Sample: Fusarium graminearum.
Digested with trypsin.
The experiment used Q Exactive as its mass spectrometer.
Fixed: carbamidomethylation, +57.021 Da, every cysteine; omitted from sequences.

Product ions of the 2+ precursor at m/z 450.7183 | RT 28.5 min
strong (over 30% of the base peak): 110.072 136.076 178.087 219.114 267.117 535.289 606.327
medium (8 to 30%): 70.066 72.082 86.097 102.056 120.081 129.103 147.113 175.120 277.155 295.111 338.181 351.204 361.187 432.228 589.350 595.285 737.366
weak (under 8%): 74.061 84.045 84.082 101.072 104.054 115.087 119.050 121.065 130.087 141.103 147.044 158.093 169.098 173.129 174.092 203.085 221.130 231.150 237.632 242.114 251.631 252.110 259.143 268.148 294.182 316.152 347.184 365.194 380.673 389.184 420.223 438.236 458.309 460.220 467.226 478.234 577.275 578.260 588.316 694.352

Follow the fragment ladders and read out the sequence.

The uncharged mass of the precursor at m/z 450.7183 (2+) is 899.422 Da.

y ions, from the C-terminus, starting at water plus a proton (19.018):
y1 147.113: +128.095 = K
y2 294.182: +147.069 = F
y3 351.204: +57.022 = G
y4 438.236: +87.032 = S
y5 535.289: +97.053 = P
y6 606.327: +71.038 = A
y7 737.366: +131.039 = M
Difference between MH+ and the last y ion: 163.06 = Y

The matched peptide is YMAPSGFK, calculated mass 899.421 Da.

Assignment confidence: 99%
What each peak is: {"y1": 147.113, "y2": 294.182, "y3": 351.204, "y4": 438.236, "y5": 535.289, "y5++": 268.148, "y6": 606.327, "y7": 737.366, "b2": 295.111, "y1-H2O": 129.103, "y1-NH3": 130.087, "y2-NH3": 277.155, "y4-H2O": 420.223, "y5-H2O++": 259.143, "y6-H2O": 588.316, "a2": 267.117, "int(AP-CO)": 141.103, "int(AP)": 169.098, "int(MA)": 203.085, "int(PSG)": 242.114, "int(PSGF)": 389.184, "imm(P)": 70.066, "imm(K-NH3)": 84.082, "imm(M)": 104.054, "imm(F)": 120.081, "imm(Y)": 136.076}